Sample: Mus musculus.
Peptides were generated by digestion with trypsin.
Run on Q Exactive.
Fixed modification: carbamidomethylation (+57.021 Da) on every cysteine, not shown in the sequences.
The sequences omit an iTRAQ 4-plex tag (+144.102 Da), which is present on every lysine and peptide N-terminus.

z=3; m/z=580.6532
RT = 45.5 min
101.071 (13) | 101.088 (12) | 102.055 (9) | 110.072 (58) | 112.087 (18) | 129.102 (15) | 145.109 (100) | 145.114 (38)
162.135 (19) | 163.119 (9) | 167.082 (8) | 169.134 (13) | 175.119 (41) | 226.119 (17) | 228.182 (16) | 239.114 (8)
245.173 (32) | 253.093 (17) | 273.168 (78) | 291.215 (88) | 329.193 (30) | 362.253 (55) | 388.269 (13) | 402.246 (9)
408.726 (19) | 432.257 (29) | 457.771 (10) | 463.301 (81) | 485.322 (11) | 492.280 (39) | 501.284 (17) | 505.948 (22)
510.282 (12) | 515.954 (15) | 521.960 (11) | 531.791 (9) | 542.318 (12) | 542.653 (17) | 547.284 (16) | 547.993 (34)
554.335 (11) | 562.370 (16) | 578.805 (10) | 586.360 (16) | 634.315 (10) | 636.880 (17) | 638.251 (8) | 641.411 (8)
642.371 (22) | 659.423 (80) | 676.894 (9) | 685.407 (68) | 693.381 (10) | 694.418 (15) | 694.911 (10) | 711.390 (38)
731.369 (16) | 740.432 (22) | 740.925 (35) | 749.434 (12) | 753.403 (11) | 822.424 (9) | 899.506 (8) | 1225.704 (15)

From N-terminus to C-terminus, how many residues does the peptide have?
It has 12 residues.

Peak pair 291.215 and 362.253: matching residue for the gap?
The residue matching the gap of 71.038 is alanine (A), residue mass 71.037.

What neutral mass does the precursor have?
1738.938 Da, found by subtracting 1.00728 from the m/z and multiplying the difference by 3.

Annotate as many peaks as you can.
y1 291.22, y2 362.25, y3 463.30, y4 562.37, y5 659.42, b1 273.17, b6++ 457.77, y5-H2O 641.41, y8-H3PO4 899.51, y9-H3PO4++ 586.36, y10-H3PO4++ 636.88, y11-H3PO4++ 685.41, b7-H3PO4++ 492.28, a1 245.17, p-H3PO4+++ 547.99, internal PTKGN 642.37, imm(Q) 101.07, whole tag 145.11

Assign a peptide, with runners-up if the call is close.
QPTKGNS[Phospho]PVTAK
Conf.: 99%
Alternatives: none